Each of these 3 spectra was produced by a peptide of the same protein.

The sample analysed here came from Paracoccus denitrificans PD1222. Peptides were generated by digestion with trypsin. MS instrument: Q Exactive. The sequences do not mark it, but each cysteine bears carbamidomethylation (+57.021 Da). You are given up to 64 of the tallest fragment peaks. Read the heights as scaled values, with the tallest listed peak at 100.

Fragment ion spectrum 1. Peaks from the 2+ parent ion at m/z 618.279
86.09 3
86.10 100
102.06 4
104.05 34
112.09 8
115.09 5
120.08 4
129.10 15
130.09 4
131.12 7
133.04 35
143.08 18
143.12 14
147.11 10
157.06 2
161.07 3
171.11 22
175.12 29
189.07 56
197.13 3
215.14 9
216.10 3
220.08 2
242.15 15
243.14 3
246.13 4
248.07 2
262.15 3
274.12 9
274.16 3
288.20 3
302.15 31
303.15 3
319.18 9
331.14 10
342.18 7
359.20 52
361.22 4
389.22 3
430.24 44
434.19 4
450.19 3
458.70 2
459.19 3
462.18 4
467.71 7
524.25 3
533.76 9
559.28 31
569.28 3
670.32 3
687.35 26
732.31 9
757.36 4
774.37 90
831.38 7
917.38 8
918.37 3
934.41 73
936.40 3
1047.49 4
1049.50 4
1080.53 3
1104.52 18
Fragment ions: 86.10 is Imm-L/I, 102.06 is Imm-E, 104.05 is Imm-M, 112.09 is Imm-R-NH3, 133.04 is Imm-C(cam), 143.12 is int. GL-CO, 161.07 is a2, 171.11 is int. GL, 175.12 is y1, 189.07 is b2, 216.10 is int. SQ, 220.08 is int. CS-CO, 246.13 is int. LC-CO, 248.07 is int. CS, 262.15 is y2, 274.12 is int. LC, 274.16 is a3, 302.15 is b3, 331.14 is int. GLC, 342.18 is y3-NH3, 359.20 is y3, 430.24 is y4, 434.19 is a4, 458.70 is y8-H2O²⁺, 459.19 is y8-NH3²⁺, 462.18 is b4, 467.71 is y8²⁺, 524.25 is y9²⁺, 559.28 is y5, 670.32 is y6-NH3, 687.35 is y6, 757.36 is y7-NH3, 774.37 is y7, 917.38 is y8-NH3, 934.41 is y8, 1047.49 is y9, 1104.52 is y10
ID: MGLCSQEAPSR, confident

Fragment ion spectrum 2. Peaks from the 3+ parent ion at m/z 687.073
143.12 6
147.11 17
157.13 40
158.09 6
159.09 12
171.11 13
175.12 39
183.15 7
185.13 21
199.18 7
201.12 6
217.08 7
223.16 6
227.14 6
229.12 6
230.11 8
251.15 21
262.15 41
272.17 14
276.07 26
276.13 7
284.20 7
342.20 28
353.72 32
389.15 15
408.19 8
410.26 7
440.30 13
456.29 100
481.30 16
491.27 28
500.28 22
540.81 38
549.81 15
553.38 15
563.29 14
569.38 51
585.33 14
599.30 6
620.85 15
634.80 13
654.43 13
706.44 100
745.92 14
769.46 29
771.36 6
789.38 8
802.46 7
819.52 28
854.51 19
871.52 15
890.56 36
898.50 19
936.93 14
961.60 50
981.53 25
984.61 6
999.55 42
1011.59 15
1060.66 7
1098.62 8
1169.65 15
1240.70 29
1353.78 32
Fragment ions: 143.12 is int. VA-CO, 157.13 is int. AI-CO, 158.09 is y1-NH3, 171.11 is int. VA, 175.12 is y1, 185.13 is int. AI, 201.12 is int. TV, 217.08 is int. TD, 223.16 is int. LH-CO, 251.15 is int. LH, 284.20 is int. VAI, 353.72 is y6²⁺, 410.26 is y7²⁺, 440.30 is b4, 456.29 is y4, 481.30 is y9²⁺, 491.27 is b9-H2O²⁺, 500.28 is b9²⁺, 540.81 is b10-H2O²⁺, 549.81 is b10²⁺, 553.38 is b5, 569.38 is y5, 585.33 is b11²⁺, 620.85 is b12²⁺, 654.43 is b6, 706.44 is y6, 745.92 is b14²⁺, 769.46 is b7, 802.46 is b15²⁺, 819.52 is y7, 890.56 is y8, 898.50 is b8, 961.60 is y9, 981.53 is b9-H2O, 999.55 is b9, 1060.66 is y10, 1098.62 is b10, 1169.65 is b11, 1240.70 is b12, 1353.78 is b13
ID: RVAILTDETVAALHLPALR, confident

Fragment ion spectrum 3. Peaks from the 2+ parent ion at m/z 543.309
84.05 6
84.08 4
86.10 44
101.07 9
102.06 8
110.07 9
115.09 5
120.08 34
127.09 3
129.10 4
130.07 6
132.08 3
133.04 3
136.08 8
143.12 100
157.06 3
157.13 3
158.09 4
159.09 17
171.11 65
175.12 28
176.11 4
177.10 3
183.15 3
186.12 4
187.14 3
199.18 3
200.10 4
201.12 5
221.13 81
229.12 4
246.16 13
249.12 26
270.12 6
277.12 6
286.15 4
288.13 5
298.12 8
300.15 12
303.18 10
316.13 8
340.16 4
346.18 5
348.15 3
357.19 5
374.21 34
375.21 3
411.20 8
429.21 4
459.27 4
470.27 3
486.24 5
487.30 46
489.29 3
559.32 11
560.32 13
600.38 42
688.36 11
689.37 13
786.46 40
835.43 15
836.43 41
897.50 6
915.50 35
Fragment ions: 84.05 is Imm-E-H2O, 86.10 is Imm-L/I, 101.07 is Imm-Q, 102.06 is Imm-E, 143.12 is a2, 158.09 is y1-NH3, 159.09 is Imm-W, 171.11 is b2, 175.12 is y1, 200.10 is int. AQ, 201.12 is int. VE-CO, 229.12 is int. VE, 286.15 is y2-NH3, 288.13 is int. EW-CO, 298.12 is int. EW-H2O, 300.15 is b3, 303.18 is y2, 316.13 is int. EW, 357.19 is y3-NH3, 374.21 is y3, 411.20 is int. EWL-H2O, 429.21 is int. EWL, 470.27 is y4-NH3, 486.24 is b4, 487.30 is y4, 600.38 is y5, 786.46 is y6, 897.50 is y7-H2O, 915.50 is y7
ID: AVEWLLAQR, confident

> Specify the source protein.
3-dehydroquinate synthase (aroB, A1B1J4).

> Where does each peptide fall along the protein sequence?
RVAILTDETVAALHLPALR (39-57), AVEWLLAQR (87-95), MGLCSQEAPSR (285-295).

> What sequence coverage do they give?
Residue count: 39 covered of 367 total (11%).